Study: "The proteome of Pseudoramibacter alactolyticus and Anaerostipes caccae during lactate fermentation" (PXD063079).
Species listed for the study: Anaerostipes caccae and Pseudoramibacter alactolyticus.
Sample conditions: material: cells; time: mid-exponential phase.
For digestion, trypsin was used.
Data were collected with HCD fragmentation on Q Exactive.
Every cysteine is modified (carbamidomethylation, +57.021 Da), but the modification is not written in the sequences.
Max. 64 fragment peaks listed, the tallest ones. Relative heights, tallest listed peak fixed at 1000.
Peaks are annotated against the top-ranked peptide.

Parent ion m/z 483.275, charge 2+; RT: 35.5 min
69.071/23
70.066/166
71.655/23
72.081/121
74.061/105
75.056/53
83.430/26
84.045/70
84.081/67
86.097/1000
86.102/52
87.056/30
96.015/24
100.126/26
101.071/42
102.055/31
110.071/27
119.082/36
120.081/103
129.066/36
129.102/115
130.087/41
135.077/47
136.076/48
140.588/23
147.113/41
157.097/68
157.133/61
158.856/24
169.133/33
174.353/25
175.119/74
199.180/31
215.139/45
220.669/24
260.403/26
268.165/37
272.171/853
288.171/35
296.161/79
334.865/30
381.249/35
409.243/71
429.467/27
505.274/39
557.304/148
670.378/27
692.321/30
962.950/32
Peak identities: 70.066 (imm(P)), 72.081 (imm(V)), 84.045 (a1), 86.097 (imm(L/I)), 101.071 (imm(Q)), 175.119 (y1), 268.165 (a3), 272.171 (y2), 296.161 (b3), 381.249 (a4), 409.243 (b4), 557.304 (y5)
Putative peptide: (pyro)-QAILAVDPR, good, 90%
Elemental formula: C43H72N12O13
Bonds covered: 4 of 8